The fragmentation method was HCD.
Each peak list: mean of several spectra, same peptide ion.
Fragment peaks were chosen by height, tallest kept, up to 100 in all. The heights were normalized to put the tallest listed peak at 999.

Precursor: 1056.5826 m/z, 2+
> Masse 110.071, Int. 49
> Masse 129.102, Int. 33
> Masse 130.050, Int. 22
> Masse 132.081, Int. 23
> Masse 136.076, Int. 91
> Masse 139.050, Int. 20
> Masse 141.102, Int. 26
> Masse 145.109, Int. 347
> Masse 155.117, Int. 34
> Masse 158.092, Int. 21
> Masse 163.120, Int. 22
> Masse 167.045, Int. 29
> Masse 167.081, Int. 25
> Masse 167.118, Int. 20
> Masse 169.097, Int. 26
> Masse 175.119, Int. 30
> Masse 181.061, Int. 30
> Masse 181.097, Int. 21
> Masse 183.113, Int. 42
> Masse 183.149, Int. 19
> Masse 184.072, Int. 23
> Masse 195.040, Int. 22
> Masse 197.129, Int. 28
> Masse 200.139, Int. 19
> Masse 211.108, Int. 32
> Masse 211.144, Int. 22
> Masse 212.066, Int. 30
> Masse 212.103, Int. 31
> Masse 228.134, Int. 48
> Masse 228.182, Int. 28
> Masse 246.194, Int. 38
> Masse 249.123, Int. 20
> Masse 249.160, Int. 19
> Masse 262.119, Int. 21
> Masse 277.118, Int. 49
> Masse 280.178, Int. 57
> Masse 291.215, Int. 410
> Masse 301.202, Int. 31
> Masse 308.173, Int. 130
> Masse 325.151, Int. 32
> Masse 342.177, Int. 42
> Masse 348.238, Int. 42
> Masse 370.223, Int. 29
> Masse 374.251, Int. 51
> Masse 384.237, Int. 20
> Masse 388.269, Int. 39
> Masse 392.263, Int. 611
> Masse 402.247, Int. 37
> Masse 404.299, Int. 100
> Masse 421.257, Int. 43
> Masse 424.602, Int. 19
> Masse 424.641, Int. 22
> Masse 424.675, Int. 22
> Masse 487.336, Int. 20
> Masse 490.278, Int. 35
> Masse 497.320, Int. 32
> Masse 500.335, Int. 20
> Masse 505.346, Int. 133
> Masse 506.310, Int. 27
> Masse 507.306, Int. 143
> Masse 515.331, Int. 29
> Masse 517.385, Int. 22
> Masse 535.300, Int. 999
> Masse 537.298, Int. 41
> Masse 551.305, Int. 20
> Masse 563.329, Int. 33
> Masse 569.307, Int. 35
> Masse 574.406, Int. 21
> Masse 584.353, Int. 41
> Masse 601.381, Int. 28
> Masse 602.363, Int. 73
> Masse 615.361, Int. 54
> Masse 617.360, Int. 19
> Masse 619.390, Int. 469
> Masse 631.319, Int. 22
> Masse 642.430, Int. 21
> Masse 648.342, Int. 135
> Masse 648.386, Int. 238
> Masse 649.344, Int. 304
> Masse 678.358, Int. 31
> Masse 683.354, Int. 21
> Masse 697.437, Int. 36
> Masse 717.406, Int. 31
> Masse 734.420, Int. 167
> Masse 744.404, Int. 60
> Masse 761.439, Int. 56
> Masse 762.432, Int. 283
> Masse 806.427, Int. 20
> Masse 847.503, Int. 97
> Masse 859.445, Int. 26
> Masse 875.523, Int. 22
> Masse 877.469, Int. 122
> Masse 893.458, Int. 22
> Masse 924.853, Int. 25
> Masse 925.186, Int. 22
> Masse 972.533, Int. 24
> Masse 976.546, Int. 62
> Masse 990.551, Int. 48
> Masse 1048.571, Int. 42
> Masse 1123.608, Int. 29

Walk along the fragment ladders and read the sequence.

The precursor ion (m/z 1056.5826, charge 2+) has a neutral mass of 2111.151 Da.

y series, read from the C-terminus, beginning at water plus a proton (19.018):
y1 291.215: +272.197 = K(+144.10)
y2 392.263: +101.048 = T
y3 505.346: +113.083 = L/I
y4 619.390: +114.044 = N
y5 734.420: +115.030 = D
y6 847.503: +113.083 = L/I
y7 976.546: +129.043 = E
y8 1123.608: +147.062 = F
Step from the last y ion to MH+: 988.55 = an unresolved gap

b series read N-terminus first; origin at a proton (1.007):
b1 308.173: +307.166 = Y with the terminal +144.10
b2 421.257: +113.084 = L/I
b3 535.300: +114.043 = N
b4 648.386: +113.086 = L/I
b5 762.432: +114.046 = N

The complement of y 1123.608 lies 227.13 from b 762.432: possibly A + R, or L/I + N, or Q + V (order not shown)

So far the sequence reads [+144.1021]-YLNLN[227.13 Da]FELDNLTK[+144.1021], with masses in place of the unread parts. L is written for L/I.

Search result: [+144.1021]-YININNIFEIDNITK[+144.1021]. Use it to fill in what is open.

NI weighs 227.127, for the gap of 227.13.
Whole peptide: calculated 2111.151 Da, measured 2111.151.

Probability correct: 99%
Ions assigned: 291.215: y1, 392.263: y2, 505.346: y3, 619.390: y4, 734.420: y5, 847.503: y6, 976.546: y7, 1123.608: y8, 308.173: b1, 421.257: b2, 535.300: b3, 648.386: b4, 762.432: b5, 374.251: y2-H2O, 487.336: y3-H2O, 601.381: y4-H2O, 602.363: y4-NH3, 859.445: b6-NH3, 972.533: b7-NH3, 280.178: a1, 507.306: a3, 200.139: internal IN-CO, 228.134: internal IN, 249.123: internal FE-CO, 277.118: internal FE, 342.177: internal NIN, 136.076: imm. Y, 145.109: whole tag